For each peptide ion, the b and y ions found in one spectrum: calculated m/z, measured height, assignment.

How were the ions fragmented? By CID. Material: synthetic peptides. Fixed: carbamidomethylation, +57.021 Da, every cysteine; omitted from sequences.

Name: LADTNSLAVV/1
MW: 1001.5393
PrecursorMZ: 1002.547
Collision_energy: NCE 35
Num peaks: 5
515.2460 5 b5+
602.2780 3 b6+
715.3621 15 b7+
786.3992 27 b8+
885.4677 100 b9+

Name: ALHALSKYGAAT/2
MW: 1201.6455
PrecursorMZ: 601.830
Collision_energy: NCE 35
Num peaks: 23
191.1026 1 y2+
305.6634 2 y6++
322.1874 30 b3+
393.2245 26 b4+
441.2400 6 y9++
442.7531 2 b8++
471.2638 3 b9++
482.2245 8 y5+
506.3085 46 b5+
509.7694 100 y10++
542.3009 67 b11++
566.3115 8 y11++
593.3406 27 b6+
610.3195 10 y6+
697.3515 44 y7+
721.4355 7 b7+
810.4356 49 y8+
881.4727 45 y9+
884.4988 4 b8+
941.5203 4 b9+
1012.5574 9 b10+
1018.5316 3 y10+
1083.5946 4 b11+

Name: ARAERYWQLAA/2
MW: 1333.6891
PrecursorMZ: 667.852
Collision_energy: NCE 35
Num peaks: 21
228.1455 4 b2+
292.6668 3 b5++
299.1826 3 b3+
374.1985 2 b6++
402.2347 2 y4+
428.2252 19 b4+
467.2381 10 b7++
518.7642 1 y8++
531.2674 28 b8++
554.2827 3 y9++
584.3263 7 b5+
587.8094 27 b9++
588.3140 15 y5+
623.3280 63 b10++
632.3333 100 y10++
747.3896 4 b6+
907.4785 27 y7+
933.4689 2 b7+
1036.5210 5 y8+
1061.5276 1 b8+
1107.5582 29 y9+

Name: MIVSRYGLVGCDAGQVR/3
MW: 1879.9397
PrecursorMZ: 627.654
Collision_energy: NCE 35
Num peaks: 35
245.1318 4 b2+
274.1874 2 y2+
344.2002 2 b3+
402.2459 1 y3+
403.1847 2 y7++
404.2127 1 b7++
431.6954 6 y8++
459.2674 5 y4+
460.7548 3 b8++
481.2296 7 y9++
510.2890 8 b9++
530.3045 6 y5+
537.7717 3 y10++
538.7997 6 b10++
566.2824 4 y11++
587.3334 5 b5+
618.8150 36 b11++
645.3315 6 y6+
647.8141 4 y12++
676.3285 5 b12++
711.8470 7 b13++
725.8646 3 y13++
740.3578 4 b14++
750.3967 3 b6+
769.3806 10 y14++
804.3871 7 b15++
805.3621 7 y7+
807.4182 2 b7+
818.9149 100 y15++
853.9213 6 b16++
862.3836 15 y8+
875.4568 9 y16++
920.5023 6 b8+
961.4520 2 y9+
1019.5707 6 b9+

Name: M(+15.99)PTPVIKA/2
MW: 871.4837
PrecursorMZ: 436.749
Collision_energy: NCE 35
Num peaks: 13
218.1499 61 y2+
245.0954 83 b2+
314.7050 11 y6++
331.2340 67 y3+
346.1431 89 b3+
363.2314 22 y7++
392.2253 22 b7++
430.3024 11 y4+
527.3552 89 y5+
542.2643 17 b5+
628.4028 50 y6+
655.3484 100 b6+
725.4556 44 y7+

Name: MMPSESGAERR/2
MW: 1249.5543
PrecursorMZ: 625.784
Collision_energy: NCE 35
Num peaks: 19
263.0883 4 b2+
331.2201 30 y2+
338.1803 18 y6++
402.7016 3 y7++
446.2176 3 y8++
460.2627 1 y3+
494.7440 100 y9++
531.2997 2 y4+
538.7286 2 b10++
560.2642 20 y10++
576.2156 7 b5+
588.3212 8 y5+
675.3533 23 y6+
791.3062 2 b8+
804.3959 1 y7+
891.4279 3 y8+
920.3488 12 b9+
988.4807 16 y9+
1076.4500 16 b10+

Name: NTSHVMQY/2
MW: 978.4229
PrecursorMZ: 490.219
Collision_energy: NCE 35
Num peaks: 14
182.0812 34 y1+
216.0979 5 b2+
310.1397 14 y2+
335.6525 1 b6++
382.6734 7 y6++
399.6818 29 b7++
433.1973 3 y7++
440.1888 10 b4+
441.1802 100 y3+
539.2573 9 b5+
540.2487 3 y4+
670.2977 33 b6+
764.3396 10 y6+
798.3563 71 b7+

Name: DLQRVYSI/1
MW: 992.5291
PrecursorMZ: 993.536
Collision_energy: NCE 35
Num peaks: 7
513.2780 10 b4+
612.3464 3 b5+
637.3668 3 y5+
765.4254 15 y6+
775.4097 6 b6+
862.4418 7 b7+
878.5094 100 y7+

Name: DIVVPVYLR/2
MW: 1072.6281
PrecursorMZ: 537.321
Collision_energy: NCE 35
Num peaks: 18
175.1190 19 y1+
229.1183 18 b2+
288.2030 10 y2+
324.1974 6 y5++
328.1867 36 b3+
373.7316 7 y6++
423.2658 8 y7++
427.2551 65 b4+
451.2664 7 y3+
479.8078 11 y8++
524.3079 15 b5+
550.3348 1 y4+
623.3763 5 b6+
647.3875 100 y5+
746.4559 25 y6+
786.4396 5 b7+
845.5244 42 y7+
899.5237 5 b8+

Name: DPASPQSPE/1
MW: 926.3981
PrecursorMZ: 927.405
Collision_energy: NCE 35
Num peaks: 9
332.1452 4 y3+
371.1561 6 b4+
557.2566 77 y5+
596.2675 12 b6+
644.2886 23 y6+
683.2995 100 b7+
715.3257 4 y7+
780.3522 9 b8+
812.3785 3 y8+

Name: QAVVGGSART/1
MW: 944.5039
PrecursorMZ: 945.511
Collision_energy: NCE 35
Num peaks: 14
299.1714 4 b3+
347.2037 3 y3+
398.2398 3 b4+
434.2358 2 y4+
455.2613 2 b5+
491.2572 5 y5+
512.2827 3 b6+
548.2787 7 y6+
599.3148 3 b7+
647.3471 7 y7+
670.3519 4 b8+
746.4155 7 y8+
817.4526 5 y9+
826.4530 100 b9+

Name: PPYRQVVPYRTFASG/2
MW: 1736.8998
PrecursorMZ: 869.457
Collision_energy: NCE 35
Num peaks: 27
358.1761 3 b3+
401.1981 6 y7++
420.7400 3 b7++
469.2664 6 b8++
482.2245 6 y5+
499.2587 6 y9++
514.2772 23 b4+
550.7980 3 b9++
612.8222 3 y11++
628.8486 20 b10++
638.3256 23 y6+
642.3358 11 b5+
679.3724 26 b11++
690.8727 9 y12++
741.4042 26 b6+
752.9066 9 b12++
772.4044 17 y13++
788.4252 23 b13++
801.3890 6 y7+
820.9308 26 y14++
831.9412 11 b14++
840.4727 100 b7+
898.4418 69 y8+
997.5101 31 y9+
1096.5786 29 y10+
1100.5887 11 b9+
1224.6372 43 y11+